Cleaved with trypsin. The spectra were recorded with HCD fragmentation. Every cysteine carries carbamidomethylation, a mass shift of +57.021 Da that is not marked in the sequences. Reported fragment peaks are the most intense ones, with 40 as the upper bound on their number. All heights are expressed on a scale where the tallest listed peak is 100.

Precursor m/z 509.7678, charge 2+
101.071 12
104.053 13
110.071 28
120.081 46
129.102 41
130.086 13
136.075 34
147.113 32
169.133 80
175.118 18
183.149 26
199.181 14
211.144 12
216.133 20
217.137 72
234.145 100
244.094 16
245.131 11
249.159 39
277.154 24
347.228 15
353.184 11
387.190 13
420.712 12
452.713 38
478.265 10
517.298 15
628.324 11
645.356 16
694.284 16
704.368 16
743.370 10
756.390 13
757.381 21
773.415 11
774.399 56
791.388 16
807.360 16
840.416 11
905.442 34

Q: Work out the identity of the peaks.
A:
mz,ion
101.07,imm. Q
104.05,imm. M
129.10,y1-18
130.09,y1-17
147.11,y1
217.14,a2
245.13,b2
387.19,y3-17
517.30,y4
628.32,y5-17
645.36,y5
743.37,b6
756.39,y6-18
774.40,y6
905.44,y7

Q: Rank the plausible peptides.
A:
#1 LMEQLQEK: 99%

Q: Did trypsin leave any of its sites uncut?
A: No, none.

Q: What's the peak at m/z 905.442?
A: m/z 905.442 is due to y7, that is, the last 7 residues (MEQLQEK), charge 1+.